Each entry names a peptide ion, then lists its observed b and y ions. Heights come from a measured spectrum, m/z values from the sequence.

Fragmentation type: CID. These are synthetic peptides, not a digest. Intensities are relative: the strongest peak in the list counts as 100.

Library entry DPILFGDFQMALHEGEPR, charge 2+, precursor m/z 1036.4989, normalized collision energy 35
    326.171=3 (b3)
    401.214=1 (y3)
    439.255=5 (b4)
    458.236=9 (y4)
    586.324=7 (b5)
    587.278=12 (y5)
    643.345=5 (b6)
    657.817=1 (y11(2+))
    724.337=25 (y6)
    743.841=3 (y13(2+))
    758.372=5 (b7)
    807.885=2 (b14(2+))
    817.375=12 (y14(2+))
    837.421=14 (y7)
    873.917=22 (y15(2+))
    905.440=6 (b8)
    908.458=15 (y8)
    930.459=9 (y16(2+))
    949.443=1 (b17(2+))
    978.985=100 (y17(2+))
    1164.539=5 (b10)
    1167.557=9 (y10)
    1235.577=5 (b11)
    1314.626=17 (y11)
    1348.661=6 (b12)
    1429.653=5 (y12)
    1485.719=7 (b13)
    1486.674=25 (y13)
    1614.762=5 (b14)
    1633.743=11 (y14)
    1671.784=1 (b15)
    1746.827=2 (y15)
    1800.826=8 (b16)

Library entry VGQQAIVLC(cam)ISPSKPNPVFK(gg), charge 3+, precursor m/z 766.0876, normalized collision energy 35
    261.156=12 (y1)
    285.156=5 (b3)
    302.676=1 (y4(2+))
    408.224=24 (y2)
    413.214=6 (b4)
    484.251=10 (b5)
    507.293=2 (y3)
    564.314=14 (y9(2+))
    597.336=11 (b6)
    604.345=10 (y4)
    607.830=18 (y10(2+))
    664.372=4 (y11(2+))
    696.404=7 (b7)
    741.411=1 (b14(2+))
    744.387=9 (y12(2+))
    800.929=18 (y13(2+))
    809.488=7 (b8)
    815.441=7 (y6)
    846.959=2 (b16(2+))
    850.464=70 (y14(2+))
    895.485=1 (b17(2+))
    907.006=100 (y15(2+))
    945.019=5 (b18(2+))
    969.519=6 (b9)
    1018.554=2 (b19(2+))
    1030.568=1 (y8)
    1070.583=8 (y18(2+))
    1082.603=6 (b10)
    1099.094=26 (y19(2+))
    1127.621=17 (y9)
    1169.635=5 (b11)
    1214.653=8 (y10)
    1327.737=2 (y11)

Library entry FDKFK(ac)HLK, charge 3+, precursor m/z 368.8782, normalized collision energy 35
    147.113=2 (y1)
    260.197=4 (y2)
    263.103=8 (b2)
    354.689=2 (b5(2+))
    357.719=4 (y5(2+))
    397.256=4 (y3)
    421.766=34 (y6(2+))
    423.219=8 (b6(2+))
    479.761=100 (b7(2+))
    567.361=1 (y4)
    714.430=4 (y5)

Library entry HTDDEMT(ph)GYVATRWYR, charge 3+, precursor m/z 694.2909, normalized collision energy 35
    239.114=8 (b2)
    299.609=2 (b5(2+))
    338.182=6 (y2)
    340.685=4 (y4(2+))
    354.141=2 (b3)
    391.209=7 (y5(2+))
    426.727=7 (y6(2+))
    455.636=3 (b7(2+))
    469.168=7 (b4)
    476.262=7 (y7(2+))
    484.147=2 (b8(2+))
    524.262=14 (y3)
    557.793=2 (y8(2+))
    565.678=100 (b9(2+))
    586.304=4 (y9(2+))
    598.210=8 (b5)
    615.213=3 (b10(2+))
    650.731=7 (b11(2+))
    676.811=38 (y10(2+))
    680.363=5 (y4)
    701.255=1 (b12(2+))
    729.251=4 (b6)
    742.331=18 (y11(2+))
    779.306=7 (b13(2+))
    781.410=3 (y5)
    806.853=14 (y12(2+))
    852.448=3 (y6)
    864.366=33 (y13(2+))
    872.345=5 (b14(2+))
    910.265=3 (b7)
    921.879=57 (y14(2+))
    951.516=3 (y7)
    953.877=5 (b15(2+))
    967.286=1 (b8)
    972.403=57 (y15(2+))
    1130.350=10 (b9)
    1352.615=1 (y10)

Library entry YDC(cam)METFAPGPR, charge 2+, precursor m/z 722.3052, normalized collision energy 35
    329.193=2 (y3)
    426.246=100 (y4)
    439.128=13 (b3)
    497.283=61 (y5)
    570.169=5 (b4)
    583.260=26 (y10(2+))
    640.774=2 (y11(2+))
    644.352=24 (y6)
    699.211=17 (b5)
    745.399=34 (y7)
    800.259=9 (b6)
    874.442=30 (y8)
    947.327=29 (b7)
    1005.482=16 (y9)
    1018.365=52 (b8)
    1115.417=2 (b9)
    1165.513=5 (y10)
    1172.439=1 (b10)

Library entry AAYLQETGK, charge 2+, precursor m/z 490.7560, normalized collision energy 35
    143.081=2 (b2)
    147.113=1 (y1)
    204.134=7 (y2)
    281.645=1 (y5(2+))
    305.182=8 (y3)
    306.145=20 (b3)
    419.229=100 (b4)
    434.225=22 (y4)
    455.237=14 (y8(2+))
    547.287=11 (b5)
    562.283=51 (y5)
    675.367=35 (y6)
    676.330=14 (b6)
    777.378=6 (b7)
    834.399=5 (b8)
    838.430=49 (y7)
    909.468=1 (y8)

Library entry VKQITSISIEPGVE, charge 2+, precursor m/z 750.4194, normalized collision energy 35
    228.171=1 (b2)
    247.129=2 (y2)
    304.150=2 (y3)
    401.203=81 (y4)
    469.313=5 (b4)
    530.246=27 (y5)
    550.322=1 (b10(2+))
    570.361=8 (b5)
    598.848=1 (b11(2+))
    627.359=3 (b12(2+))
    643.330=3 (y6)
    657.393=5 (b6)
    676.893=19 (b13(2+))
    700.885=2 (y13(2+))
    730.362=20 (y7)
    770.477=49 (b7)
    843.446=5 (y8)
    857.509=8 (b8)
    930.478=9 (y9)
    970.593=48 (b9)
    1031.526=8 (y10)
    1099.636=100 (b10)
    1253.710=2 (b12)
    1272.668=4 (y12)
    1352.778=2 (b13)

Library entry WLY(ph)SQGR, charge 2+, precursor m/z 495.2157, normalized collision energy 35
    175.119=1 (y1)
    232.140=7 (y2)
    300.171=18 (b2)
    360.199=2 (y3)
    402.176=3 (y6(2+))
    447.231=10 (y4)
    543.200=6 (b3)
    630.232=2 (b4)
    690.261=100 (y5)
    758.291=1 (b5)
    803.345=12 (y6)

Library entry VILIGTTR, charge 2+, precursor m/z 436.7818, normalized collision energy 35
    175.119=8 (y1)
    213.160=47 (b2)
    276.167=2 (y2)
    326.244=47 (b3)
    330.706=12 (y6(2+))
    377.214=6 (y3)
    387.248=2 (y7(2+))
    496.349=4 (b5)
    547.320=36 (y5)
    597.397=1 (b6)
    660.404=100 (y6)
    698.445=1 (b7)
    773.488=1 (y7)

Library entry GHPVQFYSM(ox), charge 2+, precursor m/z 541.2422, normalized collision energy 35
    166.053=15 (y1)
    195.088=9 (b2)
    253.085=59 (y2)
    391.209=12 (b4)
    415.203=2 (b7(2+))
    416.149=37 (y3)
    458.719=8 (b8(2+))
    512.732=14 (y8(2+))
    519.267=51 (b5)
    563.217=33 (y4)
    666.336=42 (b6)
    691.276=13 (y5)
    829.399=100 (b7)
    887.397=10 (y7)
    916.431=36 (b8)